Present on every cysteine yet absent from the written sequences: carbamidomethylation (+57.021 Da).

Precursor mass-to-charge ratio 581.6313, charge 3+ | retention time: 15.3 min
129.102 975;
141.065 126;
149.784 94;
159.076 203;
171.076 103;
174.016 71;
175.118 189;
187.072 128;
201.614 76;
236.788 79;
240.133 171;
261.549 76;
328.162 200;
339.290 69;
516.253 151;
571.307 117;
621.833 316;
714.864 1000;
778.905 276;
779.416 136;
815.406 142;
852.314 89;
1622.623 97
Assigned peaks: 175.118 (y1); 516.253 (y5); 815.406 (y8); 571.307 (y11^2); 621.833 (y12^2); 714.864 (y14^2); 778.905 (y15^2); 187.072 (b2); 328.162 (y3-NH3); 159.076 (a2); 171.076 (internal-P[Oxidation]G)
Suggested sequence: GEKGETGLRGEIGNP[Oxidation]GR
ID confidence: 40%

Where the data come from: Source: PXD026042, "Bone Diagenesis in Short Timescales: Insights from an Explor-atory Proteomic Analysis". The sample derives from Rattus rattus. Experimental condition: material: limb bone; extract: acid-insoluble guanidine hydrochloride extract. Peptides were generated by digestion with trypsin. For these measurements the instrument was Q Exactive HF.